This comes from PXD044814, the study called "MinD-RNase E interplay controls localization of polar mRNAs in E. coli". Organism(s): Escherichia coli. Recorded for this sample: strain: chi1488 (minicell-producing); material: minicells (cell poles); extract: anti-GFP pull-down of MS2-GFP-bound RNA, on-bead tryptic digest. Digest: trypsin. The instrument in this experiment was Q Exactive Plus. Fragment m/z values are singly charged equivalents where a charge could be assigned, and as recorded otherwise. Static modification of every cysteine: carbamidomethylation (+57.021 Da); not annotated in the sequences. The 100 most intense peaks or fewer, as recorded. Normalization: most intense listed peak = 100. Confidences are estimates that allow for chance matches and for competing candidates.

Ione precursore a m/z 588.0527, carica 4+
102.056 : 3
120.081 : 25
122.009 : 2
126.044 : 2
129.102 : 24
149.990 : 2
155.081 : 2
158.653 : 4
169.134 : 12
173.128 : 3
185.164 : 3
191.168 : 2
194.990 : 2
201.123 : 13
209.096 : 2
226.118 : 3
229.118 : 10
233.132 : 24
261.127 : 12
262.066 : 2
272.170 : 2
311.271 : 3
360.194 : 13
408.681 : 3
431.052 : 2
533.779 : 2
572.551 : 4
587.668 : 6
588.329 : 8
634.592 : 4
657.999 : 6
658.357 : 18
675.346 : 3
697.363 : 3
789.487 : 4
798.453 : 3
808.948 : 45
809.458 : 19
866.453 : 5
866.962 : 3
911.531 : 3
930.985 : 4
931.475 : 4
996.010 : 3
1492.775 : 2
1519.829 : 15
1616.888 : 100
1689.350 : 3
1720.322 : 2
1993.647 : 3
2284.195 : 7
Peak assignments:
272.170 → y2 +PR
798.453 → y7
911.531 → y8 +L
1519.829 → y13
1616.888 → y14 +P
808.948 → y14^2
866.453 → y15^2 +D
930.985 → y16^2 +E
261.127 → b2 +M[+15.9949]L
360.194 → b3 +V
233.132 → a2
155.081 → internal-PG
201.123 → internal-VE-CO
229.118 → internal-VE
102.056 → Imm-E
120.081 → Imm-F
866.962 → y15^2 iso1
Best hit: M[+15.9949]LVEEDPGFFEKLAQAQKPR
Posterior probability: 90%
Formula: C105H165N27O32S | Share of listed intensity explained: 62% | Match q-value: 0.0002 | Organism: Escherichia coli | Precursor neutral mass: 2348.182 Da | Order not fixed by the main ion series: M1-L2, G8-K12, A14-K18, P19-R20